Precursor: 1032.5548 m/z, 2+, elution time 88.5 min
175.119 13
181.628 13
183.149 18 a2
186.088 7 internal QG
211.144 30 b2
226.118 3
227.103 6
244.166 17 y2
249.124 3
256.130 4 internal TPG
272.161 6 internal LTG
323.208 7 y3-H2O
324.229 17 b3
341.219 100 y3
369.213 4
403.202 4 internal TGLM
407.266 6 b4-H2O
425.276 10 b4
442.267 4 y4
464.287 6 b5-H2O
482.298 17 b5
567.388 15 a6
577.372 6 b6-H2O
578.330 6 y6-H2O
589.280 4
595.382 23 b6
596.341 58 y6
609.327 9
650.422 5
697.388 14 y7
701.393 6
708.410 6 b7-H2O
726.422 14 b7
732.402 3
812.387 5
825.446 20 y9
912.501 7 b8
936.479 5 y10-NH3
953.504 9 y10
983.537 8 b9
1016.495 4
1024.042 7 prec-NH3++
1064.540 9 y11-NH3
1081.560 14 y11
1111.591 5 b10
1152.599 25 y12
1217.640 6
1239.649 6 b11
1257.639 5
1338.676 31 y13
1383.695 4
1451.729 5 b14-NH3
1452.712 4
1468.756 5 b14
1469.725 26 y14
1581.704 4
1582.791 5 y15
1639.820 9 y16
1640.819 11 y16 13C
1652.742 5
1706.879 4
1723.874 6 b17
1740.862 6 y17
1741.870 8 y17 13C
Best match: PLLTGLMWAQQGATPGTPPK
Confidence: highly likely
Theoretical neutral mass: 2063.0874 Da
Observed mass: 2063.095 Da
Order not shown by the fragments: P1-L2, G12-A13, P15-G16, P19-K20

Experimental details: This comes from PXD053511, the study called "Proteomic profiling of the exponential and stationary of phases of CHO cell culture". This sample is of Cricetulus griseus origin. Digestion: trypsin. Fragment spectra were generated by HCD and measured on Orbitrap Eclipse.